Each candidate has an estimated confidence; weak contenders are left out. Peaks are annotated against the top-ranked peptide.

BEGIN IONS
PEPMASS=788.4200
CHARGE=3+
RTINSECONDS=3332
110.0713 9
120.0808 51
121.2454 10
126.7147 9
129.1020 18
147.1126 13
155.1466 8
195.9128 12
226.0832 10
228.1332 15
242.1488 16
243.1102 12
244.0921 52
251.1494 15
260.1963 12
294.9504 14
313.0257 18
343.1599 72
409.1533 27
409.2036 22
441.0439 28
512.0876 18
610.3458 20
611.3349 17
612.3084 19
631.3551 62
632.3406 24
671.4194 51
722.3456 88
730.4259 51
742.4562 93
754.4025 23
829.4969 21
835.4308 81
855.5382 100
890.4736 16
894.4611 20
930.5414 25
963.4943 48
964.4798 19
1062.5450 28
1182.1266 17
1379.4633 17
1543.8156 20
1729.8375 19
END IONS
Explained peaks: 147.1126 (y1 +K); 260.1963 (y2 +L); 631.3551 (y5 +GWQ); 730.4259 (y6 +V); 829.4969 (y7 +V); 930.5414 (y8 +T); 251.1494 (b2 +IH); 722.3456 (b7); 835.4308 (b8 +I); 963.4943 (b9 +Q); 1062.5450 (b10 +V); 129.1020 (y1-H2O); 244.0921 (int. AGD); 110.0713 (imm H)
Possible identities:
1. IHAGDEVIQVNQQTVVGWQLK isolated at M+1 (tentative)
2. IHAGDEVIQVN[+0.9840]QQTVVGWQLK (doubtful)
3. IHAGDEVIQVNQ[+0.9840]QTVVGWQLK (doubtful)
4. IHAGDEVIQVNQQ[+0.9840]TVVGWQLK (doubtful)
Observed mass: 2362.238 Da (M+1 peak)

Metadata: Origin (species): Homo sapiens. Digestion was done with trypsin. Spectra were acquired by HCD fragmentation.